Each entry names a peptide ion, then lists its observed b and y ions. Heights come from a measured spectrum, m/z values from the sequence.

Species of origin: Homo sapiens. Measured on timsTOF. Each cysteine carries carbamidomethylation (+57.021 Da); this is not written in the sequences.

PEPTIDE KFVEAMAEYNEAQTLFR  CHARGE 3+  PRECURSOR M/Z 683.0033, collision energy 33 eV
322.187: 70% y2; 389.202: 26% b7 2+; 435.271: 48% y3; 504.282: 23% b4; 535.255: 68% b9 2+; 536.319: 32% y4
575.319: 30% b5; 664.378: 35% y5; 706.359: 29% b6; 735.415: 100% y6; 777.396: 14% b7; 864.457: 29% y7
886.420: 22% y15 2+; 906.439: 56% b8; 978.500: 20% y8; 1069.502: 24% b9

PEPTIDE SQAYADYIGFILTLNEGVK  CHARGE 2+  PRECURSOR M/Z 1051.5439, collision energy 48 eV
432.245: 32% y4; 521.235: 62% b5; 636.262: 100% b6; 659.372: 25% y6; 760.420: 44% y7; 799.326: 27% b7
873.504: 19% y8; 912.410: 45% b8; 986.588: 23% y9; 1116.500: 21% b10; 1133.656: 32% y10; 1190.678: 52% y11
1303.762: 32% y12

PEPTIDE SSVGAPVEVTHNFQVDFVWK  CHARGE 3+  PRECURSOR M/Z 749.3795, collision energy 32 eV
331.161: 44% b4; 333.192: 13% y2; 402.198: 15% b5; 499.251: 26% b6; 660.330: 35% y10 2+; 663.328: 45% b13 2+
694.356: 14% y5; 710.854: 16% y11 2+; 760.388: 26% y12 2+; 793.424: 6% y6; 824.910: 31% y13 2+; 874.444: 35% y14 2+
921.483: 28% y7; 922.970: 70% y15 2+; 957.473: 19% b18 2+; 958.489: 22% y16 2+; 986.999: 100% y17 2+; 1036.534: 50% y18 2+
1068.551: 15% y8; 1182.594: 14% y9; 1319.653: 7% y10

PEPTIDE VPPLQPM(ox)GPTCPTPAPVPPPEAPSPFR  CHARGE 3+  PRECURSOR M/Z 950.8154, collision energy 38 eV
407.265: 20% b4; 499.259: 21% y9 2+; 535.324: 23% b5; 547.785: 100% y10 2+; 597.319: 32% y11 2+; 645.846: 30% y12 2+
674.362: 28% y6; 681.364: 25% y13 2+; 729.891: 20% y14 2+; 780.414: 29% y15 2+; 828.941: 29% y16 2+; 900.457: 20% y8
997.510: 6% y9; 1008.006: 8% y19 2+; 1034.534: 10% b10; 1094.563: 35% y10; 1193.631: 24% y11; 1290.684: 17% y12

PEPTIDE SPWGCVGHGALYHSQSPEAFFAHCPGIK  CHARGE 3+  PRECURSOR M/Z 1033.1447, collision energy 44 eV
465.237: 47% y8 2+; 574.289: 59% y10 2+; 574.302: 50% y5; 687.292: 6% b6; 711.361: 26% y6; 711.822: 100% b13 2+
881.372: 28% b8; 906.928: 28% y16 2+; 929.466: 28% y8; 1009.431: 33% b10; 1076.535: 24% y9; 1084.984: 15% b20 2+
1109.031: 21% y20 2+; 1147.572: 56% y10; 1206.071: 53% y22 2+; 1364.131: 51% y25 2+

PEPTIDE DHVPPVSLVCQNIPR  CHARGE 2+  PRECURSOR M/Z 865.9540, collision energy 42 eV
253.093: 100% b2; 272.172: 71% y2; 352.162: 53% b3; 627.357: 21% y5; 645.336: 42% b6; 886.456: 51% y7
1282.694: 24% y11; 1379.746: 14% y12

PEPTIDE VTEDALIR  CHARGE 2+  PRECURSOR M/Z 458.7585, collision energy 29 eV
288.203: 42% y2; 401.287: 78% y3; 472.324: 58% y4; 516.230: 60% b5; 587.351: 100% y5; 716.394: 96% y6
742.398: 31% b7; 817.441: 95% y7

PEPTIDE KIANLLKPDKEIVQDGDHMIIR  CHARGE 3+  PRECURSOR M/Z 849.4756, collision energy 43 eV
540.350: 42% b5; 625.877: 59% b11 2+; 653.434: 33% b6; 669.386: 63% y5; 731.953: 100% b13 2+; 781.529: 49% b7
841.435: 59% y7; 883.449: 53% y15 2+; 956.462: 30% y8; 1004.038: 66% y17 2+; 1084.520: 41% y9; 1153.120: 42% y20 2+
1186.654: 72% b21 2+